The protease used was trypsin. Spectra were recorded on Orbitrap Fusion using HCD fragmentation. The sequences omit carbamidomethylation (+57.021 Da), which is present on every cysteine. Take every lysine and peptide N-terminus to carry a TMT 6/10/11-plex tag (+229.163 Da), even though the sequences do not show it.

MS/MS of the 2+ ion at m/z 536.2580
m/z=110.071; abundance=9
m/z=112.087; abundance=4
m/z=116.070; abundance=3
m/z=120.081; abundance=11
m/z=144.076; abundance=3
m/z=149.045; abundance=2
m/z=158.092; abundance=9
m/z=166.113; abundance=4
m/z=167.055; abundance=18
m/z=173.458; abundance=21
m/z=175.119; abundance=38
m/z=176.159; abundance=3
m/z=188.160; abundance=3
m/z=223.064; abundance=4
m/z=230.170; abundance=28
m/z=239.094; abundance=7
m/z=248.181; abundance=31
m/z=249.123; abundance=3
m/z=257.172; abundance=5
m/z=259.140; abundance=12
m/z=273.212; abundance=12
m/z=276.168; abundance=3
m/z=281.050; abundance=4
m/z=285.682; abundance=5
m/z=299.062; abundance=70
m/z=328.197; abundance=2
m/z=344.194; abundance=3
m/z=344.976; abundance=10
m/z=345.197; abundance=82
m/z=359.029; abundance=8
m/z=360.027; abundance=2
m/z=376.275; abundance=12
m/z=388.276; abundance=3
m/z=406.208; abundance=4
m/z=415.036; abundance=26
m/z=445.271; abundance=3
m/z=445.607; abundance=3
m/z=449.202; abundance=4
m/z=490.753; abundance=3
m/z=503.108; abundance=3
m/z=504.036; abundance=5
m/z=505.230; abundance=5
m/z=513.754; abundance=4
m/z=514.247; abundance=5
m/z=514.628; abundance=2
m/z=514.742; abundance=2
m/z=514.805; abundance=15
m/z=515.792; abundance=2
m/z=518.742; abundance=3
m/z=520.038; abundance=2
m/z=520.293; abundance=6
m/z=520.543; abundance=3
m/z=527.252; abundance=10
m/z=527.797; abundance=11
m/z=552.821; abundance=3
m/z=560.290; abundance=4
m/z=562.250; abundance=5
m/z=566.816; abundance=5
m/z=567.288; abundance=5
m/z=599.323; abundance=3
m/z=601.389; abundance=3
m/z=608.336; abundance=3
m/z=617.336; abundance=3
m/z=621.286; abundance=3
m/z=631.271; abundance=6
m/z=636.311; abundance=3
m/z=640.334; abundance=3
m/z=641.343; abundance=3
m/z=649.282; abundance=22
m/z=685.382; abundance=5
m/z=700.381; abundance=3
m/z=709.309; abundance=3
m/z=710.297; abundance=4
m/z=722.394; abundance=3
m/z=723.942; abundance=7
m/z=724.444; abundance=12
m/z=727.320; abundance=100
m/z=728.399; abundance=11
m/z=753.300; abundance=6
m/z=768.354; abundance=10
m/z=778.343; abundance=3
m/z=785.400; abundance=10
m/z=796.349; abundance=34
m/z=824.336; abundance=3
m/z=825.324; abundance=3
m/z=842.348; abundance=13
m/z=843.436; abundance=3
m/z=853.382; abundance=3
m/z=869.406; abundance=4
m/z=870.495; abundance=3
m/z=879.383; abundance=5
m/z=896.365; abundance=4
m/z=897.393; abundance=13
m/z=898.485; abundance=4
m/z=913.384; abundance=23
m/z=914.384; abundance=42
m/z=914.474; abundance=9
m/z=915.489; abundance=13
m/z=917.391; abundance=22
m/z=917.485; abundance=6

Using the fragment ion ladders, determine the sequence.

Precursor m/z = 536.2580, charge = 2+, neutral mass = 1070.501 Da.

y series from the C-terminal end, starting value H2O + H+ (19.018):
y1 175.119: +156.101 = R
y2 276.168: +101.049 = T
y(n) 567.288: +291.120 = a gap, perhaps Q + Y
y(n) 727.320: +160.032 = C(+57.02)
Difference between MH+ and the last y ion: 344.19 = tentatively D, after taking off the terminal +229.16

Reading from the N-terminal end, the b series starts at a proton (1.007):
b1 345.197: +344.190 = tentatively D, after taking off the terminal +229.16
b2 505.230: +160.033 = C(+57.02)
b3 562.250: +57.020 = G
b4 649.282: +87.032 = S
b5 796.349: +147.067 = F
b6 897.393: +101.044 = T
Remainder from the last b ion to MH+ minus water: 156.11 = R

Together the steps give {344.190}CGSFTR, with each open stretch written as its mass.

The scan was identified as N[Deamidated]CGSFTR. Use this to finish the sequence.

[TMT6plex]-N[Deamidated] accounts for the 344.190 gap (calc. 344.190).
Calculated mass 1070.502 Da; observed 1070.501 Da.

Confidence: 99%
Ions assigned: 112.087 (imm. R-NH3) | 120.081 (imm. F) | 158.092 (y1-NH3+) | 175.119 (y1+) | 230.170 (intact tag) | 259.140 (y2-NH3+) | 276.168 (y2+) | 345.197 (b1+) | 406.208 (y3-NH3+) | 505.230 (b2+) | 527.252 (p-H2O++) | 562.250 (b3+) | 567.288 (y5+) | 621.286 (a4+) | 631.271 (b4-H2O+) | 649.282 (b4+) | 709.309 (y6-H2O+) | 710.297 (y6-NH3+) | 727.320 (y6+) | 768.354 (a5+) | 778.343 (b5-H2O+) | 796.349 (b5+) | 869.406 (a6+) | 879.383 (b6-H2O+) | 897.393 (b6+)